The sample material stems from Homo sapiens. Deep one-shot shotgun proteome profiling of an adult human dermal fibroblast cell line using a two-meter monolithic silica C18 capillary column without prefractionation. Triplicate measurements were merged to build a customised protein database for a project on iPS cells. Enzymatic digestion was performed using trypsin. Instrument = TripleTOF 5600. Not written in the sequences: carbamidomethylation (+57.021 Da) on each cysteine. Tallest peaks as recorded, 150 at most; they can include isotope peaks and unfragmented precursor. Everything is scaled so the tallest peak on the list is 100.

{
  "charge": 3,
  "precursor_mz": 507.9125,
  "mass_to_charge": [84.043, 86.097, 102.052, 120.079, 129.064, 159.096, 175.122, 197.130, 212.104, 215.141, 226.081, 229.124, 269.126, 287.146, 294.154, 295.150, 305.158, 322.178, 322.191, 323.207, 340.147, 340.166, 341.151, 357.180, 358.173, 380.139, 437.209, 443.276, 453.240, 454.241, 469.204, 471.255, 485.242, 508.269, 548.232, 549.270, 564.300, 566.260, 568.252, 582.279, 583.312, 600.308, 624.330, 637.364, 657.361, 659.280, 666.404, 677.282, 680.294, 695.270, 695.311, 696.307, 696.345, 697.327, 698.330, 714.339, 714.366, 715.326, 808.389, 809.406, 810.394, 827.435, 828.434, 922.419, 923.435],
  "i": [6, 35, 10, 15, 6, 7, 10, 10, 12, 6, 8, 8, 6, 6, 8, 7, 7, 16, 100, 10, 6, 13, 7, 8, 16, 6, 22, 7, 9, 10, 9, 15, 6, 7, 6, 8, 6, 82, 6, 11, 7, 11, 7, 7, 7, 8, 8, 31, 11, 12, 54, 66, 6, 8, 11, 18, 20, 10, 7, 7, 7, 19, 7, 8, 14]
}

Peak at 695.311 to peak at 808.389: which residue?
Difference 113.078, in line with leucine or isoleucine (L/I) (residue mass 113.084).

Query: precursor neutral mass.
M = (m/z − 1.00728) × 3 = 1520.716 Da.

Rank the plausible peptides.
AGTQIENIEEDFR [almost certain, 99%]

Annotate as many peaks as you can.
86.097 is L/I immonium | 120.079 is F immonium | 129.064 is b2 | 175.122 is y1 | 212.104 is b3-18 | 305.158 is y2-17 | 322.191 is y2 | 340.166 is b4-18 | 341.151 is b4-17 | 357.180 is internal IEN | 358.173 is b4 | 437.209 is y3 | 453.240 is b5-18 | 471.255 is b5 | 566.260 is y4 | 582.279 is b6-18 | 600.308 is b6 | 677.282 is y5-18 | 695.311 is y5 | 696.345 is b7-18 | 697.327 is y11^2 | 714.339 is b7 | 808.389 is y6 | 809.406 is b8-18 | 810.394 is b8-17 | 827.435 is b8 | 828.434 is b8+i | 922.419 is y7

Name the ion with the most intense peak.
The peak at m/z 322.191 is y2: the last 2 residues (FR), charge 1+.

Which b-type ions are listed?
b2, b4, b5, b6, b7 and b8.

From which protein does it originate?
Alpha-actinin-1 (ACTN1, P12814), residues 48 to 60 (shared; other genes: 2).